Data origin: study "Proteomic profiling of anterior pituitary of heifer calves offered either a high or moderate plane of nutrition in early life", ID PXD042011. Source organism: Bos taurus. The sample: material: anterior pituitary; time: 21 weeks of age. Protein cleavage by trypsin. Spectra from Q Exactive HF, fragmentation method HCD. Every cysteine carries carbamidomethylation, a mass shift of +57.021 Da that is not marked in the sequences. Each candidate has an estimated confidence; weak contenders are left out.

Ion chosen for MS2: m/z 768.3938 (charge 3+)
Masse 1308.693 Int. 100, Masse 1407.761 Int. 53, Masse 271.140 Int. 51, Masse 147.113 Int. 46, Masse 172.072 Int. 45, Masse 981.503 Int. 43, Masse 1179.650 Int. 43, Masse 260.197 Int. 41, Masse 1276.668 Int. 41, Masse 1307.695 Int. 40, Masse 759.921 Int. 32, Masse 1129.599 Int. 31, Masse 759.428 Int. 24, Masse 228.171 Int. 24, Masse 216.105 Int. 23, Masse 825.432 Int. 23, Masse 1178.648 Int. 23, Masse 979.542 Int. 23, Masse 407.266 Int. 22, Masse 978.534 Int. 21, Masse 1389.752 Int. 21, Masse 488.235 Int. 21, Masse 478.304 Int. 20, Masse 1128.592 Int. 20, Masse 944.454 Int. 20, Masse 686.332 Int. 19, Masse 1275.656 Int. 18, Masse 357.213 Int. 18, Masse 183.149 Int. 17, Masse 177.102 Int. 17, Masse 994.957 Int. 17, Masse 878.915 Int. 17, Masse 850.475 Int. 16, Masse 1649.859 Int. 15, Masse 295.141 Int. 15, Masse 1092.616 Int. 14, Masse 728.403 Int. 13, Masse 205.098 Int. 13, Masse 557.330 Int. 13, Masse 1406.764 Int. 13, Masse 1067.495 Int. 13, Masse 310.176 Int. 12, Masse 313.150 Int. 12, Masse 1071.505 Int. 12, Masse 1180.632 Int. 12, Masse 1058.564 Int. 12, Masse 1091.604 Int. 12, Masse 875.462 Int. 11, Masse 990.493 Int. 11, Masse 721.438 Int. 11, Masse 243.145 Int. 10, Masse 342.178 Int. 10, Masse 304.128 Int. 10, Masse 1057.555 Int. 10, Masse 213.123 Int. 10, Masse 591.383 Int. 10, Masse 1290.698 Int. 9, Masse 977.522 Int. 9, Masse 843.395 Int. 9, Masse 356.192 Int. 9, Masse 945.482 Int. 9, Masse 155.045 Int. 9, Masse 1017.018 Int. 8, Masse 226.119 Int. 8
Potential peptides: {"GNVAPSQPEETDVFLRAPFTK": "90%"}
Theoretical neutral mass: 2302.1594 Da
Error: +0.1 ppm
Share of listed intensity explained: 22%
Cleavages seen: 5 of 20
From protein: AP2-associated protein kinase 1 (AAK1, H2XJE8)
Species: Bos taurus
Residues whose order the peaks leave open: G1-N2, P5-Q7, P8-T20
Annotation:
| m/z | ion |
|---|---|
| 147.113 | y1 |
| 155.045 | b2-NH3 |
| 172.072 | b2 |
| 243.145 | a3 |
| 271.140 | b3 |
| 295.141 | internal PSQ-H2O |
| 313.150 | internal PSQ |
| 342.178 | b4 |
| 825.432 | y14++ |
| 981.503 | y17++ |
| 1017.018 | y18++ |
| 1057.555 | y19-H2O++ |
| 1649.859 | y14 |